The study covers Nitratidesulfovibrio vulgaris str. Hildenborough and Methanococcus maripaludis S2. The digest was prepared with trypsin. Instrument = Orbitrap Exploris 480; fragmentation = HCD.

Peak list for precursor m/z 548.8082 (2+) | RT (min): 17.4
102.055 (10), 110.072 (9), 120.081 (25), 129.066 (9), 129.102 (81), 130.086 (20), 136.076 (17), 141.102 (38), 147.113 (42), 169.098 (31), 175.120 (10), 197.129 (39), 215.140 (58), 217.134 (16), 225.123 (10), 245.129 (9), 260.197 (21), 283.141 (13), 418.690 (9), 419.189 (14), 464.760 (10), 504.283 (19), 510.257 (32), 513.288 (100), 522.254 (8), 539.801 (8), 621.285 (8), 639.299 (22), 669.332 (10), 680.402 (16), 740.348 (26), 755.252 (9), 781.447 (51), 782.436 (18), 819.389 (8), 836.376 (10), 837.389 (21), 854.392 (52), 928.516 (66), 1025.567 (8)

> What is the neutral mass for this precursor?
1095.602 Da, obtained as 2 × (m/z − 1.00728).

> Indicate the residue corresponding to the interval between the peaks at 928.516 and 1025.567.
The residue mass of proline (P) is 97.053, which matches the gap of 97.051.

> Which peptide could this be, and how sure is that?
#1 APFTYKEIK (99%)

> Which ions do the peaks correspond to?
147.113	y1
260.197	y2
680.402	y5
781.447	y6
928.516	y7
464.760	y7++
1025.567	y8
513.288	y8++
169.098	b2
129.102	y1-H2O
130.086	y1-NH3
504.283	y8-H2O++
141.102	a2
539.801	parent-H2O++
217.134	PF-CO internal
245.129	PF internal
522.254	TYKE internal
102.055	immonium E
120.081	immonium F
136.076	immonium Y
Probable co-eluting peptide: EINTESFEK (2+), giving y4 510.257, y5 639.299, y6 740.348, y7 854.392